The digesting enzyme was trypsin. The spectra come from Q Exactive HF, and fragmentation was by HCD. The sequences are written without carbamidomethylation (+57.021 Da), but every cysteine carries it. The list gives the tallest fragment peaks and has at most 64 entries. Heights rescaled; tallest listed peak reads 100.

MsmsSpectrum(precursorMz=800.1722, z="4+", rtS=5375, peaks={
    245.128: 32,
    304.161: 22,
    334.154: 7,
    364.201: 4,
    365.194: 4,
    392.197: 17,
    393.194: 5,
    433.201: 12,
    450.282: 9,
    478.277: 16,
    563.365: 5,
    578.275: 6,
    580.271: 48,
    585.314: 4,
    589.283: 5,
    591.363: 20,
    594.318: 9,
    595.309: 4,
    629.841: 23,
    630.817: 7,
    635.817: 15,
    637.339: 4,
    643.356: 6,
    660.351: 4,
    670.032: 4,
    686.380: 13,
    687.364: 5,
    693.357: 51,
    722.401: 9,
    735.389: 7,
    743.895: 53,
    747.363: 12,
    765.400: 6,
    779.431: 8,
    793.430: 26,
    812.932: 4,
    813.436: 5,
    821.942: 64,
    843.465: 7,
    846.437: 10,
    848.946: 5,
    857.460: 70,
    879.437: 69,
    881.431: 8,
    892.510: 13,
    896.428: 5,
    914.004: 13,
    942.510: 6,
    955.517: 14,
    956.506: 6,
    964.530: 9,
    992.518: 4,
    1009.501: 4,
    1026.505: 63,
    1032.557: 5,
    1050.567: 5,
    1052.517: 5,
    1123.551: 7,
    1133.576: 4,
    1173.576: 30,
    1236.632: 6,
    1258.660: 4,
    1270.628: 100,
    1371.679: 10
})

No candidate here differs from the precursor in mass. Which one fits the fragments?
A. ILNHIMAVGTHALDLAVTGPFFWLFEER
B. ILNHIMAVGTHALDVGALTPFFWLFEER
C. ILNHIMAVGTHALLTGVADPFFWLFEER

B, that is, ILNHIMAVGTHALDVGALTPFFWLFEER. Ion types: b and y; matched: 22 for A, 26 for B and 22 for C.

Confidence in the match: very high
Interpreted peaks: 245.128 int PF, 304.161 y2, 334.154 int FW, 365.194 int LNH, 392.197 int PFF, 433.201 y3, 450.282 a4, 478.277 b4, 563.365 a5, 578.275 int PFFW, 580.271 y4, 585.314 b11-H2O++, 591.363 b5, 594.318 b11++, 629.841 b12++, 635.817 y9++, 643.356 b19+++, 686.380 b13++, 693.357 y5, 722.401 b6, 735.389 b14-NH3++, 743.895 b14++, 793.430 b7, 812.932 b16-H2O++, 813.436 b16-NH3++, 821.942 b16++, 848.946 b17-NH3++, 857.460 b17++, 879.437 y6, 892.510 b8, 914.004 b18++, 955.517 b19-H2O++, 964.530 b19++, 1026.505 y7, 1032.557 b10-H2O, 1050.567 b10, 1173.576 y8, 1258.660 b12, 1270.628 y9, 1371.679 y10